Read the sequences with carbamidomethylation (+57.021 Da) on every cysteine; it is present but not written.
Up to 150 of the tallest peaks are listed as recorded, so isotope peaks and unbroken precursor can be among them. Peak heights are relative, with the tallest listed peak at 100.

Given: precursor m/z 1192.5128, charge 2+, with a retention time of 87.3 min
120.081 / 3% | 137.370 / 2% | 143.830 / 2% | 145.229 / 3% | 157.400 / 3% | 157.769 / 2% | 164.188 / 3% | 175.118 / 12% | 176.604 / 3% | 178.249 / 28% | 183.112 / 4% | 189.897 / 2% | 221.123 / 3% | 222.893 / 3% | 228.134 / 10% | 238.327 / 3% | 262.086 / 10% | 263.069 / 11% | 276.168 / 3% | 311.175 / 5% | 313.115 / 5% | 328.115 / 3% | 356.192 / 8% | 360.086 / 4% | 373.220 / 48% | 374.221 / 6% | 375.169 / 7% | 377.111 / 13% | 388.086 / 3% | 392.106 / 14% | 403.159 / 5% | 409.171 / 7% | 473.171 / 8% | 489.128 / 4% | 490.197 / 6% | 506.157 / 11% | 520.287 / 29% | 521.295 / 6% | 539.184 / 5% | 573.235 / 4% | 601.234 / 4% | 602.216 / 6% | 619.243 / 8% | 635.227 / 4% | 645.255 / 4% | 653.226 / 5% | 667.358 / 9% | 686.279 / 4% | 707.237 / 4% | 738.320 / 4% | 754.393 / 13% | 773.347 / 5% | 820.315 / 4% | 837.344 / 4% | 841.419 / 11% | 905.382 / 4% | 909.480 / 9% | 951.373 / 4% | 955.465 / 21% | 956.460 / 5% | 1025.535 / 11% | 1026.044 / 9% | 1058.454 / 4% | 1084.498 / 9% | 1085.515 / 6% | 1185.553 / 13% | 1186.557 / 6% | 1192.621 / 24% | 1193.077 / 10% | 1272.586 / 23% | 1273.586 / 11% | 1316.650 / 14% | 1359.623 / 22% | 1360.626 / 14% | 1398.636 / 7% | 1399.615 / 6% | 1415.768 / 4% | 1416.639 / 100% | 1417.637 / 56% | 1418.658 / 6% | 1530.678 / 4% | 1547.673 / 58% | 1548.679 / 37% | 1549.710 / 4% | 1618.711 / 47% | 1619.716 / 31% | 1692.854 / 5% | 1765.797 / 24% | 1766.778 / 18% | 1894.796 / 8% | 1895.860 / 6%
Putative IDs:
1. LNM(+15.99)DEFAMGSSTENSSFFPTR: 99%
Molecular formula: C101H150N26O37S2
Precursor mass error: +0.6 ppm
Intensity explained: 74%
Bonds covered: 19 of 20
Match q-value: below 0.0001
Residues whose order the peaks leave open: L1-N2
Matched peaks:
- F immonium, 120.081
- y1, 175.118
- b2, 228.134
- internal NM(+15.99), 262.086
- internal M(+15.99)D, 263.069
- y2, 276.168
- y3-NH3, 356.192
- y3, 373.220
- y3 M+1, 374.221
- b3, 375.169
- internal NM(+15.99)D, 377.111
- b4-NH3, 473.171
- b4, 490.197
- internal NM(+15.99)DE, 506.157
- y4, 520.287
- y4 M+1, 521.295
- internal M(+15.99)DEF, 539.184
- b5-H2O, 601.234
- b5-NH3, 602.216
- b5, 619.243
- y5, 667.358
- y6, 754.393
- b7-CH4SO, 773.347
- b7-NH3, 820.315
- b7, 837.344
- y7, 841.419
- b8-NH3, 951.373
- y8, 955.465
- y8 M+1, 956.460
- y9, 1084.498
- y10, 1185.553
- y10 M+1, 1186.557
- y11, 1272.586
- y11 M+1, 1273.586
- y12, 1359.623
- y12 M+1, 1360.626
- y13-H2O, 1398.636
- y13-NH3, 1399.615
- y13, 1416.639
- y13 M+1, 1417.637
- y14-NH3, 1530.678
- y14, 1547.673
- y14 M+1, 1548.679
- y15, 1618.711
- y15 M+1, 1619.716
- y16, 1765.797
- y17, 1894.796

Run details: The sample analysed here came from Moorella thermoacetica ATCC 39073. Sample details: strain: ATCC 39073. Proteins were subjected to digestion with trypsin. Fragmentation was carried out by HCD, with Orbitrap Fusion Lumos as the instrument.